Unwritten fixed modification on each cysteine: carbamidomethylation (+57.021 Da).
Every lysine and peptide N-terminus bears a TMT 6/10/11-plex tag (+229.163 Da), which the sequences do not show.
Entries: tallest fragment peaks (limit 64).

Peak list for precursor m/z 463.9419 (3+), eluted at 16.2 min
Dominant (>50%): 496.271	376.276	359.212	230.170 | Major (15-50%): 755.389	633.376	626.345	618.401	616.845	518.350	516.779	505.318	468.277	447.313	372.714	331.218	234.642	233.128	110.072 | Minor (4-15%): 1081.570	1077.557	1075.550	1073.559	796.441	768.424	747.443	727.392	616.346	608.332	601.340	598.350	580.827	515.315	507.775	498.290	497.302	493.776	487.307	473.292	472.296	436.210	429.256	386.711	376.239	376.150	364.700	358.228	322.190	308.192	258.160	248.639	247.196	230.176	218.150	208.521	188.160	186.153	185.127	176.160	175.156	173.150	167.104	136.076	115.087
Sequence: ERQEIEK (60%); alternatively ERQELEK (35%)
What each peak is, assuming the first: 376.276 [y1+] | 505.318 [y2+] | 618.401 [y3+] | 747.443 [y4+] | 359.212 [b1+] | 515.315 [b2+] | 258.160 [b2++] | 322.190 [b3++] | 386.711 [b4++] | 507.775 [b6++] | 487.307 [y2-H2O+] | 497.302 [b2-H2O+] | 498.290 [b2-NH3+] | 626.345 [b3-NH3+] | 755.389 [b4-NH3+] | 331.218 [a1+] | 230.170 [tag ion]

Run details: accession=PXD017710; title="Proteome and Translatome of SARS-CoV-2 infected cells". Organism of origin: Homo sapiens. Conditions of this sample: run type: fraction series; material: cells; fraction: 2. Digest: trypsin. Which instrument and fragmentation? Q Exactive HF and HCD.